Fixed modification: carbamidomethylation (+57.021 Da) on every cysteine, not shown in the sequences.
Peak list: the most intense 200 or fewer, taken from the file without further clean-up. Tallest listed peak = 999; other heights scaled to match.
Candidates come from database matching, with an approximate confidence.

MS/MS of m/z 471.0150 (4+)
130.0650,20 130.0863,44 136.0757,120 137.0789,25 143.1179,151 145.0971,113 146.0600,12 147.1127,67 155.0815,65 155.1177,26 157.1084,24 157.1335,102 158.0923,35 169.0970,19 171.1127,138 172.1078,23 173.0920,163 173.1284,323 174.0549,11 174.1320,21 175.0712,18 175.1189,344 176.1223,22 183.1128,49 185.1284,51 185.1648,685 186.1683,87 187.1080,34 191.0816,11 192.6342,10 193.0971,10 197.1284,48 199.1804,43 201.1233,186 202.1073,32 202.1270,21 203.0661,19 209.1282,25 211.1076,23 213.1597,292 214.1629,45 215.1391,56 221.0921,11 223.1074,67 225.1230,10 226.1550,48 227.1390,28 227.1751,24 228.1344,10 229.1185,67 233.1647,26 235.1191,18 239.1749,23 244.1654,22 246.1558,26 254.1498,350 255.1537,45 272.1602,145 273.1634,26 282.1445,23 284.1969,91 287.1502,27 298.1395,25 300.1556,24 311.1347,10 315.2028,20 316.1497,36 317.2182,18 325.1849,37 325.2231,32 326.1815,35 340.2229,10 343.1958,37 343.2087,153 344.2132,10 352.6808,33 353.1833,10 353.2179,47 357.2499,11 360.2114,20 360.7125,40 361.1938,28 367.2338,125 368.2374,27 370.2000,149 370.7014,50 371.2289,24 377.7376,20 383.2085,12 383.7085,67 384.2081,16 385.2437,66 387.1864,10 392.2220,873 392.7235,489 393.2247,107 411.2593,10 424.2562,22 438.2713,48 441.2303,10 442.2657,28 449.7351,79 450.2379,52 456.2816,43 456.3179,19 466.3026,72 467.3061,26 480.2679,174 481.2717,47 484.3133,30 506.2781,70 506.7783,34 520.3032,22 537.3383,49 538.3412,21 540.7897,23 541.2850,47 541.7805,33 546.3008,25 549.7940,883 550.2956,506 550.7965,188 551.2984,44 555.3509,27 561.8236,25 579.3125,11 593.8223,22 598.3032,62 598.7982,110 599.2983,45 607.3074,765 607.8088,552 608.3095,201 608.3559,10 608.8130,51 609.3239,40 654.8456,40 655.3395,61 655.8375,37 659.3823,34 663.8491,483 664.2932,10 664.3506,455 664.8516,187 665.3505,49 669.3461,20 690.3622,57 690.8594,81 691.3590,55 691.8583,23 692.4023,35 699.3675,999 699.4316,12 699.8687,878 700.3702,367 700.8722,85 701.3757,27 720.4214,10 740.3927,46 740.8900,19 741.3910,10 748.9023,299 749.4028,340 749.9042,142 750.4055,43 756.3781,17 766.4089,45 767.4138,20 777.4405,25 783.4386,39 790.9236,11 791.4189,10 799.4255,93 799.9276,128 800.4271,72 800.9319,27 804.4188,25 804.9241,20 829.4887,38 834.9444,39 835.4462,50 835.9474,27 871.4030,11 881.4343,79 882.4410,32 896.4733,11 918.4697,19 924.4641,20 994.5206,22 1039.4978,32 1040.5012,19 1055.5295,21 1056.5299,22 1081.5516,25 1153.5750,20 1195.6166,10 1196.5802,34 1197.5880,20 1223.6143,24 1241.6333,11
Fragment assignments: 699.3675 is y12(2+) | 549.7940 is y9(2+) | 699.8687 is y12(2+) 13C | 392.2220 is y6(2+) | 607.3074 is y10(2+) | 185.1648 is a2 | 607.8088 is y10(2+) 13C | 550.2956 is y9(2+) 13C | 392.7235 is y6(2+) 13C | 663.8491 is y11(2+) | 664.3506 is y11(2+) 13C | 700.3702 is y12(2+) 13C2 | 254.1498 is int VAT-H2O | 175.1189 is y1 | 749.4028 is y13(2+) 13C | 173.1284 is int TV-CO | 748.9023 is y13(2+) | 213.1597 is b2 | 608.3095 is y10(2+) 13C2 | 550.7965 is y9(2+) 13C2 | 664.8516 is y11(2+) 13C2 | 201.1233 is int TV | 480.2679 is y4 | 173.0920 is int AT | 343.2087 is y3 | 143.1179 is int VA-CO | 272.1602 is int VAT | 749.9042 is y13(2+) 13C2 | 171.1127 is int VA | 799.9276 is y14(2+) 13C | 367.2338 is b4-H2O | 145.0971 is int AT-CO | 598.7982 is y10-NH3(2+) | 393.2247 is y6(2+) 13C2 | 157.1335 is int AL-CO | 799.4255 is y14(2+) | 284.1969 is b3 | 186.1683 is a2 13C | 700.8722 is y12(2+) 13C3 | 690.8594 is y12-NH3(2+) | 881.4343 is y7-NH3 | 449.7351 is y7(2+) | 800.4271 is y14(2+) 13C2 | 466.3026 is b5-H2O | 506.2781 is y8(2+) | 229.1185 is int LD | 383.7085 is y6-NH3(2+) | 385.2437 is b4 | 155.0815 is int AT-H2O | 598.3032 is y10-H2O(2+) | 655.3395 is y11-NH3(2+) | 690.3622 is y12-H2O(2+) | 691.3590 is y12-NH3(2+) 13C | 450.2379 is y7(2+) 13C | 608.8130 is y10(2+) 13C3 | 185.1284 is int AL | 835.4462 is y15(2+) 13C | 183.1128 is int TV-H2O | 665.3505 is y11(2+) 13C3 | 537.3383 is b6-H2O | 541.2850 is y9-NH3(2+) | 481.2717 is y4 13C | 740.3927 is y13-NH3(2+) | 599.2983 is y10-NH3(2+) 13C | 214.1629 is b2 13C | 255.1537 is int VAT-H2O 13C | 766.4089 is y6-NH3 | 551.2984 is y9(2+) 13C3 | 750.4055 is y13(2+) 13C3 | 654.8456 is y11-H2O(2+) | 783.4386 is y6 | 834.9444 is y15(2+) | 655.8375 is y11-NH3(2+) 13C | 343.1958 is int ATVA | 316.1497 is int LDS | 158.0923 is y1-NH3 | 326.1815 is y3-NH3 | 506.7783 is y8(2+) 13C | 1196.5802 is y10-NH3 | 882.4410 is y7-NH3 13C | 484.3133 is b5 | 835.9474 is y15(2+) 13C2 | 555.3509 is b6 | 800.9319 is y14(2+) 13C3 | 368.2374 is b4-H2O 13C | 467.3061 is b5-H2O 13C | 273.1634 is int VAT 13C | 246.1558 is y2 | 298.1395 is int LDS-H2O | 1081.5516 is y9-NH3 | 371.2289 is int VATV | 300.1556 is int ALD | 157.1084 is y1-H2O | 540.7897 is y9-H2O(2+) | 172.1078 is y3(2+) | 691.8583 is y12-NH3(2+) 13C2 | 176.1223 is y1 13C | 994.5206 is y8-NH3 | 202.1270 is int TV 13C | 538.3412 is b6-H2O 13C | 174.1320 is int TV-CO 13C | 767.4138 is y6-NH3 13C | 1197.5880 is y10-NH3 13C | 203.0661 is int DS | 740.8900 is y13-NH3(2+) 13C | 169.0970 is int PA | 456.3179 is a5 | 235.1191 is int HP | 175.0712 is int DS-CO | 384.2081 is y6-NH3(2+) 13C | 357.2499 is a4 | 387.1864 is int ALDS | 344.2132 is y3 13C | 741.3910 is y13-NH3(2+) 13C2
Putative peptide: IVATVALDSLDFRHPAR
Conf.: 99%
Modified residues: none
Cleavages seen: 14 of 16

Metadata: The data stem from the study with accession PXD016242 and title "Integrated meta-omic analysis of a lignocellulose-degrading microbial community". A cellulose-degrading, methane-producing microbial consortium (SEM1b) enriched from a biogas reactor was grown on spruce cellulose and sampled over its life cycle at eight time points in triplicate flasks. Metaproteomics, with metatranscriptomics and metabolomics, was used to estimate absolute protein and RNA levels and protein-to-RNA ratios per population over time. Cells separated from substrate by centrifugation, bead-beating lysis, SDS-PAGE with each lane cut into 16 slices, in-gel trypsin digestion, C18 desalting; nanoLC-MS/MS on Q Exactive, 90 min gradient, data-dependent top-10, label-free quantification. Recorded for this sample: organism: SEM1b microbial consortium (Ruminiclostridium thermocellum, Coprothermobacter proteolyticus, Methanothermobacter thermautotrophicus and others); material: cells from culture; medium: spruce cellulose medium; time: 13 h. The proteins had been digested by trypsin. Data were collected with HCD fragmentation on Q Exactive.